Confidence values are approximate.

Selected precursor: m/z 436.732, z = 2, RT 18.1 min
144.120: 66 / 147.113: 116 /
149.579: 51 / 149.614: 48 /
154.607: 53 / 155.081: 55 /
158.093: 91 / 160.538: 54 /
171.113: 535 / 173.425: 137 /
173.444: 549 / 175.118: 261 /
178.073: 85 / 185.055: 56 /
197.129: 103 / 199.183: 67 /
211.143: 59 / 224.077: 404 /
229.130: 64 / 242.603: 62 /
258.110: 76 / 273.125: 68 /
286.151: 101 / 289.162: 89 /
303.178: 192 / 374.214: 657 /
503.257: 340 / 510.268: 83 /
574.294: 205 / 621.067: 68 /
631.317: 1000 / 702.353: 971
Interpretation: GLAGAEAGAR
P(correct): 99%
Formula: C35H61N13O13
Calculated monoisotopic mass: 871.4512 Da
Share of listed intensity explained: 66%
Protein: Penicillin-binding protein 1A (CD630_07810, Q189X7)
Taxon: Clostridioides difficile
Order not shown by the fragments: G1-L2, G8-A9
Fragment annotation:
- 631.317: y7
- 702.353: y8
- 374.214: y4
- 171.113: b2
- 503.257: y5
- 175.118: y1
- 574.294: y6
- 303.178: y3
- 286.151: y3-NH3
- 158.093: y1-NH3
- 258.110: int GAE
- 229.130: y2-NH3

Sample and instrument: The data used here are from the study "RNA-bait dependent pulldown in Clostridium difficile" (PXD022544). Biological source: Clostridioides difficile 630. Conditions of this sample: strain: 630; material: cell lysate; extract: RNA-bait pull-down eluate (streptavidin beads). The protease here was trypsin. Fragmentation: HCD; instrument: Orbitrap Fusion.